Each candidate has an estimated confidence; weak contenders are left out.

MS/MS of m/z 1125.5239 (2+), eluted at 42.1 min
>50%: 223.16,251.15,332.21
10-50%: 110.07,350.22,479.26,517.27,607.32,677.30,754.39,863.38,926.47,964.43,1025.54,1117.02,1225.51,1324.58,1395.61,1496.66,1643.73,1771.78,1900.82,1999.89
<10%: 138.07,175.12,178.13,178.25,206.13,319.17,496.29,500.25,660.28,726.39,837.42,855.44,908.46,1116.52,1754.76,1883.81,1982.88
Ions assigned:
175.12,y1
319.17,y3
517.27,y5
677.30,y6
863.38,y7
964.43,y8
1225.51,y10
1324.58,y11
1395.61,y12
1496.66,y13
1643.73,y14
1771.78,y15
1900.82,y16
1999.89,y17
251.15,b2
350.22,b3
479.26,b4
607.32,b5
754.39,b6
855.44,b7
926.47,b8
1025.54,b9
500.25,y5-17
660.28,y6-17
1754.76,y15-17
1883.81,y16-17
1982.88,y17-17
332.21,b3-18
837.42,b7-18
908.46,b8-18
223.16,a2
726.39,a6
1116.52,p-18^2
1117.02,p-17^2
110.07,imm H
Possible identities:
#1 HLVEQFTAVTC[+57.0215]TWC[+57.0215]PTGSR (high)
Theoretical neutral mass: 2249.0358 Da; Precursor mass error: -1.1 ppm; Measured neutral mass: 2249.033 Da

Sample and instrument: Biological source: Prevotella intermedia ATCC 25611 = DSM 20706. The sample: strain: ATCC 25611. Protease for the digest: trypsin. Spectrometer: Orbitrap Fusion Lumos.